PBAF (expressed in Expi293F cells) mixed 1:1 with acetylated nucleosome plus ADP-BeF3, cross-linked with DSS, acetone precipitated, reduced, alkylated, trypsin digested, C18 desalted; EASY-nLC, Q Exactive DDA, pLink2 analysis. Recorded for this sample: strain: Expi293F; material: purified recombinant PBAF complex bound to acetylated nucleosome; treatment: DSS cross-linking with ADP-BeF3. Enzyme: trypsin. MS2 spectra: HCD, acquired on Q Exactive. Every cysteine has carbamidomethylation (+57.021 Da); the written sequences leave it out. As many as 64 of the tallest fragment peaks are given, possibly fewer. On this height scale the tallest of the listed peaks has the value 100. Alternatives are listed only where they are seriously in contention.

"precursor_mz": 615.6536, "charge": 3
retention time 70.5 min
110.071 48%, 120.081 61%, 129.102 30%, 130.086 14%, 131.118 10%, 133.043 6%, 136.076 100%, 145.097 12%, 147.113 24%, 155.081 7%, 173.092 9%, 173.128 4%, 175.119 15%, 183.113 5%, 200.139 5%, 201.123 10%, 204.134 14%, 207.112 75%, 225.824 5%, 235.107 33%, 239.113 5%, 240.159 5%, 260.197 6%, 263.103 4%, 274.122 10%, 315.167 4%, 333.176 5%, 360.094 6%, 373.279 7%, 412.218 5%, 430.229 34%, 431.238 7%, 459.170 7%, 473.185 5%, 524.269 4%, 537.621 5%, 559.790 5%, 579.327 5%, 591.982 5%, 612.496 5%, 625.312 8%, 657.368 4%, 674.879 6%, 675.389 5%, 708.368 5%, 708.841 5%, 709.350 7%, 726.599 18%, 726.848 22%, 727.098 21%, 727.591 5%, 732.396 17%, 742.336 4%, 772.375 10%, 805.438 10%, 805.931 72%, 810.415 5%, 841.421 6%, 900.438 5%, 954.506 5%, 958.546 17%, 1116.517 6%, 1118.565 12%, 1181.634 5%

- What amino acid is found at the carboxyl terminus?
  It is lysine (K).

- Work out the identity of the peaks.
  147.113 y_1 +K | 204.134 y_2 +G | 333.176 y_3 +Q[+0.9840] | 430.229 y_4 +P | 674.879 y_12 2+ | 732.396 y_13 2+ +D | 805.931 y_14 2+ +F | 537.621 y_14 3+ | 235.107 b_2 +AY | 708.368 b_12 2+ | 129.102 y_1-H2O | 130.086 y_1-NH3 | 315.167 y_3-H2O | 412.218 y_4-H2O | 841.421 b_15-NH3 2+ | 207.112 a_2 | 239.113 TH internal | 263.103 FD internal | 110.071 H immonium | 120.081 F immonium | 136.076 Y immonium

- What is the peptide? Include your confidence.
  #1 AYFDLQTHVIQVPQ[+0.9840]GK | almost certain